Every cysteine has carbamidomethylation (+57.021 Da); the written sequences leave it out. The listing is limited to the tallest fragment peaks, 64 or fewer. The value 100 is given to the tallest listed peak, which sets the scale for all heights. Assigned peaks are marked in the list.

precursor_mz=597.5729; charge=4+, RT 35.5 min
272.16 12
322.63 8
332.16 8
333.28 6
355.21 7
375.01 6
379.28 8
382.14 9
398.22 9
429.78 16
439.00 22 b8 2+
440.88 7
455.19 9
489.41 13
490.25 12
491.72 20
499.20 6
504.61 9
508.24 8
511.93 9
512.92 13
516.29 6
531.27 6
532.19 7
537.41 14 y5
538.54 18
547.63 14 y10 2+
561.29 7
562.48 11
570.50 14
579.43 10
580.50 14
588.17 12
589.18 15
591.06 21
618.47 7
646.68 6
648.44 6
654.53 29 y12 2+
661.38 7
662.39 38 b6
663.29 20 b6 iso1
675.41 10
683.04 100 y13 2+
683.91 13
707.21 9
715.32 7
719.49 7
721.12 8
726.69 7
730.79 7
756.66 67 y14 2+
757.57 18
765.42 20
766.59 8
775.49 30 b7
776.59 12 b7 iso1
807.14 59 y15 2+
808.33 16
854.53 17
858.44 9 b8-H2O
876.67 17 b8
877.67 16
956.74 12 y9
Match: GRYITALTFGN(+0.98)VHGAYKPGHVK
Probability correct: 0.90
Close rivals: nothing close
Mods: deamidation on N11
Theoretical neutral mass: 2386.2546 Da
Precursor error: +3.3 ppm
Intensity explained: 46%
Bond coverage: 8 of 21
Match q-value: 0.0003
Order taken from the database: G1-A6, N11-V12, G14-K17, P18-K22

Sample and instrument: The specimen is from Cutibacterium granulosum DSM 20700. Cleavage enzyme: trypsin. The instrument in this experiment was Orbitrap Fusion Lumos; ions were fragmented by CID. Fragments were measured at unit resolution, so match them within 0.5 m/z.